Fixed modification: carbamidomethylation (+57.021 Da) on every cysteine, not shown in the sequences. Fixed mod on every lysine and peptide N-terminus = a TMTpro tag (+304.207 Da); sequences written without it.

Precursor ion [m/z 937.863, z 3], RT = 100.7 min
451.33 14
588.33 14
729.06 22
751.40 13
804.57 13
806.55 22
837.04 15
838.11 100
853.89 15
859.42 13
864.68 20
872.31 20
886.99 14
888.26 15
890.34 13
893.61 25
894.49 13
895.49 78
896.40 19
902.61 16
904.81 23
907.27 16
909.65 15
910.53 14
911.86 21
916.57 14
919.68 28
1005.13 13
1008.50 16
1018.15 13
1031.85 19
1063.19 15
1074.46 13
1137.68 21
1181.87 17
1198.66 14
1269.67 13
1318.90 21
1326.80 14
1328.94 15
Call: SITFLCGDAGPLAVAAVLYHK
Assignment confidence: strong, 90%
Runners-up: n/a
Mods: only the fixed ones
Intensity explained: 21%
Backbone bonds with an ion: 10 of 20
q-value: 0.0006
Source protein: Glutathione S-transferase LANCL1 (LANCL1, O43813)
Organism: Homo sapiens
Residues the ladder does not order: S1-C6, G7-D8, P11-A13, A15-V17
Ions assigned: 451.33 is y1, 588.33 is y2, 751.40 is y3, 804.57 is b13++, 853.89 is b14++, 864.68 is y4, 893.61 is y15++, 1008.50 is b6-H2O, 1198.66 is b8, 1269.67 is b9, 1326.80 is b10

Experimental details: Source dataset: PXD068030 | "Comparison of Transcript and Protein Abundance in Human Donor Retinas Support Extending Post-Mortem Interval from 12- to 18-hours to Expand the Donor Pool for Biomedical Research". The biological material was derived from Homo sapiens. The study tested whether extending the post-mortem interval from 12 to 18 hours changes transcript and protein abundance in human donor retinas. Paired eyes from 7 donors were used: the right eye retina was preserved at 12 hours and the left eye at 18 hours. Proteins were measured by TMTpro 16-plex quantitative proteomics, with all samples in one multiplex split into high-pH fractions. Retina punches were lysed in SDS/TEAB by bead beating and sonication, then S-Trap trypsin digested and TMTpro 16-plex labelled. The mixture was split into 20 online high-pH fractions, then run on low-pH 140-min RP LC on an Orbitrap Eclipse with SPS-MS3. The sample: material: retina (macular punch inferior to fovea); mixed in multiplex: post-mortem interval 12 h and 18 h, 7 donors; fraction: high pH fraction 50% acetonitrile. The digest was prepared with trypsin. Recorded with CID fragmentation (instrument: Orbitrap Eclipse). The fragment scans are low resolution (about ±0.5 m/z).